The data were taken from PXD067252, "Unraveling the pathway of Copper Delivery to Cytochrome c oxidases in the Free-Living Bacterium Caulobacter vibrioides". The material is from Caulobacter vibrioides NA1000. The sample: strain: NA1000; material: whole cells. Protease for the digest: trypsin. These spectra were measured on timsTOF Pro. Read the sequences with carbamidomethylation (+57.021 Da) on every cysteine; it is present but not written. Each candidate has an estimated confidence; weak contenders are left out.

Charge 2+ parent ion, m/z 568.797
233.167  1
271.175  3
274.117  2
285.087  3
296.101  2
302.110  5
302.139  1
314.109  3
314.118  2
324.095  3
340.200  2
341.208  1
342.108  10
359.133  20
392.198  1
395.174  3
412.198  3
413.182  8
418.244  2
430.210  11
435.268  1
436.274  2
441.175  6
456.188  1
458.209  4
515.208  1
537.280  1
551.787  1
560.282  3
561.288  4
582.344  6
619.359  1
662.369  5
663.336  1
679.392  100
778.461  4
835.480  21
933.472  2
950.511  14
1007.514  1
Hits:
1) WDGVPFFLR (confident, 99%)
Mods: none
Chemical formula: C57H77N13O12
Theoretical neutral mass: 1135.5815 Da
Explained intensity: 77%
Bonds covered: 6 of 8
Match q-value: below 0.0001
Source protein: Glucose-6-phosphate 1-dehydrogenase (zwf, A0A0H3C940)
Protein positions: 326-334
Protein's organism: Caulobacter vibrioides
Measured neutral mass: 1135.579 Da
Marked peaks: y2-NH3 271.175 | a2 274.117 | b2 302.110 | y5++ 340.200 | b3 359.133 | internal PFF 392.198 | y7++ 418.244 | a4 430.210 | y3 435.268 | b4 458.209 | parent-NH3++ 560.282 | y4 582.344 | y5-NH3 662.369 | y5 679.392 | y6 778.461 | y7 835.480 | y8-NH3 933.472 | y8 950.511